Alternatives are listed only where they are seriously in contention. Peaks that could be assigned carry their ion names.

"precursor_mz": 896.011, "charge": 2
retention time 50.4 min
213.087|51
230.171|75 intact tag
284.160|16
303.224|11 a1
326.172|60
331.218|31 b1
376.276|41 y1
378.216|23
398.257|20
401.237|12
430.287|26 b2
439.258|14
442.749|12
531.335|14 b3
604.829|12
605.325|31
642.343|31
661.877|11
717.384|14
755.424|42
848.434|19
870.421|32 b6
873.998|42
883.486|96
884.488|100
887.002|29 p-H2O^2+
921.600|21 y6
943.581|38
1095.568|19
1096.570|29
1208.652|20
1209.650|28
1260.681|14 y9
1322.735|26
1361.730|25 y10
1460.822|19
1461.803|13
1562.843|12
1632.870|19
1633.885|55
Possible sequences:
#1 (+229.16)-TVTAMDVVYALK(+229.16) with a sodium ion in place of a proton (+21.982 Da); the site is not settled: 40%
Observed mass: 1790.007 Da

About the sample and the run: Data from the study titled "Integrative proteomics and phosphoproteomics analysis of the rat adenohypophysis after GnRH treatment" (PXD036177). Sample from Rattus norvegicus. Sample details: material: adenohypophysis; multiplexed conditions: negative control and GnRH (gonadorelin) treated. Proteins were digested with trypsin. Run on Q Exactive HF, fragmented with HCD.